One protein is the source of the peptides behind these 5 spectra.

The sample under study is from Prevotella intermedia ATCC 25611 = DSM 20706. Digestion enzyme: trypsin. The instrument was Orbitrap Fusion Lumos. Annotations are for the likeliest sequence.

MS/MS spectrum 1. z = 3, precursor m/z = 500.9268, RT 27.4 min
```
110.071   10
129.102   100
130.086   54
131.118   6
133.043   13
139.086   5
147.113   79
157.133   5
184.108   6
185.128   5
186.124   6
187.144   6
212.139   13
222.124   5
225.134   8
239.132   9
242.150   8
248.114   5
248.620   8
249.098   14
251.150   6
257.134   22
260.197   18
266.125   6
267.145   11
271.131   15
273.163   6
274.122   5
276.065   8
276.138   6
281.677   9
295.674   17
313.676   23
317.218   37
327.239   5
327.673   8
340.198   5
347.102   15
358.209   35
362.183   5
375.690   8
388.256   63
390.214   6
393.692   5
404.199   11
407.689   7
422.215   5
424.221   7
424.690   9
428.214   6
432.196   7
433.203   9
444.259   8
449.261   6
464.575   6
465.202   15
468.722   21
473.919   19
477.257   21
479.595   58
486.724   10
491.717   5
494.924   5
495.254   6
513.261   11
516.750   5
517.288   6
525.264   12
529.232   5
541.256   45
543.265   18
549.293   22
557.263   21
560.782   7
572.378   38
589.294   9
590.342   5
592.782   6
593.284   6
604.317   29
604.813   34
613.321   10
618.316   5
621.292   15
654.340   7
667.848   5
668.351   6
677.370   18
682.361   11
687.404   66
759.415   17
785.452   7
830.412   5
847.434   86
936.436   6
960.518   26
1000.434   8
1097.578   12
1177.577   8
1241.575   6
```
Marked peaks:
  110.071 Imm-H
  129.102 y1-H2O
  130.086 y1-NH3
  133.043 Imm-C(cam)
  147.113 y1
  157.133 int(AL-CO)
  185.128 int(AL)
  212.139 b2-CH4SO
  242.150 int(LAG)
  251.150 int(HL)
  260.197 y2
  266.125 int(QH)
  271.131 b4++
  274.122 int(LC(cam))
  276.065 int(C(cam)D)
  276.138 b2
  317.218 y3
  327.673 b5++
  340.198 b3-CH4SO
  347.102 int(C(cam)DA)
  388.256 y4
  404.199 b3
  407.689 b6++
  424.221 y8++
  465.202 b7++
  477.257 b4-CH4SO
  479.595 precursor-CH4SO+++
  491.717 b8-H2O++
  494.924 precursor-H2O+++
  495.254 precursor-NH3+++
  513.261 a4
  541.256 b4
  549.293 y10++
  557.263 b9++
  572.378 y6
  590.342 b5-CH4SO
  592.782 b10++
  593.284 b10++ 13C
  604.317 y11-H2O++
  604.813 y11-NH3++
  613.321 y11++
  621.292 b11++
  654.340 b5
  677.370 y12++
  687.404 y7
  830.412 y8-NH3
  847.434 y8
  936.436 b8-CH4SO
  960.518 y9
  1000.434 b8
  1097.578 y10
  1177.577 b11-CH4SO
  1241.575 b11
Proposed peptides:
* M(ox)KQHLC(cam)DALAGLK [99%]

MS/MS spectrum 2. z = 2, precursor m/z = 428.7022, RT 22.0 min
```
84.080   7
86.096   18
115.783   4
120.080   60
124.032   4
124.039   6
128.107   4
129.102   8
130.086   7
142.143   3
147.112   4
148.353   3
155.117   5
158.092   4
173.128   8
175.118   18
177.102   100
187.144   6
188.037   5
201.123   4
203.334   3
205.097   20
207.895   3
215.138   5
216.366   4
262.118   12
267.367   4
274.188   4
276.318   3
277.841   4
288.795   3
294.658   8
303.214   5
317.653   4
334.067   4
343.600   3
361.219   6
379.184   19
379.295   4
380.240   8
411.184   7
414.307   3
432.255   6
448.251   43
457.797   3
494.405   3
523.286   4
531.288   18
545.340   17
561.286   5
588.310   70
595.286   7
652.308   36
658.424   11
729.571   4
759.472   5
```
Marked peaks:
  120.080 Imm-F
  158.092 y1-NH3
  175.118 y1
  177.102 a2
  205.097 b2
  262.118 b3
  274.188 y2
  317.653 y6-H2O++
  361.219 y3
  448.251 y4
  531.288 y5-CH4SO
  588.310 y6-CH4SO
  595.286 y5
  652.308 y6
Proposed peptides:
* GFGM(ox)SSVR [99%]

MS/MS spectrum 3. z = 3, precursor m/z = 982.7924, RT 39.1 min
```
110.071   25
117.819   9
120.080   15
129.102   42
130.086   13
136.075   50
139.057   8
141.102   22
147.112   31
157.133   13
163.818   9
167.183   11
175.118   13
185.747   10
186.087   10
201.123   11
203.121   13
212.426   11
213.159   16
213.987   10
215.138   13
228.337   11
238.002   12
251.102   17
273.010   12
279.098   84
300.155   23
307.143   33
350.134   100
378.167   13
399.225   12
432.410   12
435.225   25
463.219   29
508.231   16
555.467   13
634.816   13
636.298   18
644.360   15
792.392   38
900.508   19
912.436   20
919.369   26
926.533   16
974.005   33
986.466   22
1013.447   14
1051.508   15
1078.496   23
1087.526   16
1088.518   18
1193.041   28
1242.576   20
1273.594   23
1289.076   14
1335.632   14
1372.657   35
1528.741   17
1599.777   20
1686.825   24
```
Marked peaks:
  110.071 Imm-H
  129.102 y1-H2O
  130.086 y1-NH3
  136.075 Imm-Y
  147.112 y1
  213.159 int(LV)
  251.102 a2
  279.098 b2
  300.155 int(DAL)
  307.143 y2
  350.134 b3
  399.225 int(DALV)
  435.225 a4
  463.219 b4
  636.298 y5
  792.392 b7
  912.436 y18++
  986.466 y9
  1087.526 y10
  1193.041 y23++
  1242.576 y24++
  1273.594 y12
  1372.657 y13
  1528.741 y15
  1599.777 y16
  1686.825 y17
Proposed peptides:
* YDALVMVDESHSAGVVGETGHGVSELC(cam)K [99%]

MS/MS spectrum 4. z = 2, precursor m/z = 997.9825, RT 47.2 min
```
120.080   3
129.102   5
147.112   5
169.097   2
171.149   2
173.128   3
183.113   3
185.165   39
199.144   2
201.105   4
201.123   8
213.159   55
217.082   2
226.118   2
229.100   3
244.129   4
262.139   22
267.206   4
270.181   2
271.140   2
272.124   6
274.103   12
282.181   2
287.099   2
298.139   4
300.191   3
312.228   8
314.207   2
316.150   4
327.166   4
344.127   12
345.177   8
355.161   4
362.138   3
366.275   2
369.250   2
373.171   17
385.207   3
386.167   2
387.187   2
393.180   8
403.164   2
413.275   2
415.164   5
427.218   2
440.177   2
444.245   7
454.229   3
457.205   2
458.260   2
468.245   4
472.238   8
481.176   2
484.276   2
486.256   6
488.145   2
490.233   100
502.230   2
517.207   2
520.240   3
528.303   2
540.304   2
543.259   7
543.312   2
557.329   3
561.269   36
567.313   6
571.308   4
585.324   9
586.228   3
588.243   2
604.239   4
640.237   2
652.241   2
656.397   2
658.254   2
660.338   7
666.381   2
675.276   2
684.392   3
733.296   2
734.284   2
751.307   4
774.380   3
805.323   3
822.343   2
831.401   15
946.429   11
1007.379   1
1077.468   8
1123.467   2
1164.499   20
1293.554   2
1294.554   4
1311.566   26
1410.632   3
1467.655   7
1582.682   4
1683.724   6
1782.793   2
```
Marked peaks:
  120.080 Imm-F
  129.102 y1-H2O
  147.112 y1
  169.097 int(AP)
  171.149 int(VV-CO)
  173.128 int(VT-CO)
  183.113 int(VT-H2O)
  185.165 a2
  199.144 int(VV)
  201.105 int(PM-CO)
  201.123 int(VT)
  213.159 b2
  217.082 int(TD)
  229.100 int(PM)
  244.129 y2-H2O
  262.139 y2
  271.140 int(GNV)
  272.124 int(DGV)
  274.103 int(TDG)
  282.181 int(VVT-H2O)
  287.099 int(DGN)
  298.139 int(VTD-H2O)
  300.191 int(VVT)
  312.228 b3
  316.150 int(VTD)
  344.127 int(PMD)
  373.171 int(VTDG)
  386.167 int(DGNV)
  393.180 y3
  413.275 b4
  415.164 int(APMD)
  481.176 int(FSMD)
  490.233 y4
  528.303 b5
  543.259 y5-H2O
  557.329 a6
  561.269 y5
  567.313 b6-H2O
  585.324 b6
  656.397 a7
  660.338 y6
  666.381 b7-H2O
  684.392 b7
  774.380 y7
  831.401 y8
  946.429 y9
  1077.468 y10
  1164.499 y11
  1293.554 y12-H2O
  1311.566 y12
  1410.632 y13
  1467.655 y14
  1582.682 y15
  1683.724 y16
  1782.793 y17
Proposed peptides:
* IVVTDGVFSMDGNVAPMDK [99%]

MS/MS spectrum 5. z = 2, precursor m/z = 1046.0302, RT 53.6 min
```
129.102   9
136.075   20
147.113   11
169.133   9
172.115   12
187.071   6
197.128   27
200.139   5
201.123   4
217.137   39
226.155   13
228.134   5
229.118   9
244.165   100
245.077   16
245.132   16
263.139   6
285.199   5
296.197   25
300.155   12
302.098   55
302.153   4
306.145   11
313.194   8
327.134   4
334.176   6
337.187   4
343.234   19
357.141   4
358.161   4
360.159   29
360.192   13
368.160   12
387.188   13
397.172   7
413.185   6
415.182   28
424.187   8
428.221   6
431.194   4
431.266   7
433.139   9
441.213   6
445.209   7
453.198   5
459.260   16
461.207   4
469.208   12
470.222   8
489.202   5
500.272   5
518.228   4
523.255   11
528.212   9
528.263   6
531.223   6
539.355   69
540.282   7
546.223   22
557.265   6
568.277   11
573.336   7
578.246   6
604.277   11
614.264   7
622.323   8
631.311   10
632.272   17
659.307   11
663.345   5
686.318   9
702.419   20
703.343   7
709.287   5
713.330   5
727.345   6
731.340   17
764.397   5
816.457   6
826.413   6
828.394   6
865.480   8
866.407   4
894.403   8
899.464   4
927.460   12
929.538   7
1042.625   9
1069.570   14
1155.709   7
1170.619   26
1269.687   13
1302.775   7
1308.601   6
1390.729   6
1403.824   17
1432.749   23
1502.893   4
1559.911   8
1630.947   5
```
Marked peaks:
  129.102 y1-H2O
  136.075 Imm-Y
  147.113 y1
  217.137 a2
  226.155 y2-H2O
  244.165 y2
  245.132 b2
  296.197 int(PVV)
  300.155 int(EGI)
  302.098 int(DEG)
  306.145 int(TGF)
  334.176 int(GIY)
  343.234 y3
  358.161 int(LDE)
  360.159 b3
  360.192 int(YPV)
  368.160 int(GFY)
  415.182 int(LDEG)
  424.187 int(YYP)
  459.260 int(YPVV)
  461.207 a4
  469.208 int(TGFY)
  489.202 b4
  518.228 a5
  523.255 int(YYPV)
  528.212 b5-H2O
  531.223 int(GFYY)
  539.355 y5
  546.223 b5
  631.311 a6
  659.307 b6
  702.419 y6
  865.480 y7
  1069.570 y9
  1170.619 y10
  1269.687 y11
  1432.749 y12
Proposed peptides:
* MLDEGIYVTGFYYPVVPK [99%]

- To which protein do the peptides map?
  2-amino-3-ketobutyrate coenzyme A ligase (kbl, A0A2G9II59).

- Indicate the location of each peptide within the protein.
  MKQHLCDALAGLK (5-17), GFGMSSVR (72-79), IVVTDGVFSMDGNVAPMDK (174-192), YDALVMVDESHSAGVVGETGHGVSELCK (200-227), MLDEGIYVTGFYYPVVPK (342-359).

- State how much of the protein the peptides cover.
  The peptides include 86 of the 395 residues of the protein (22%).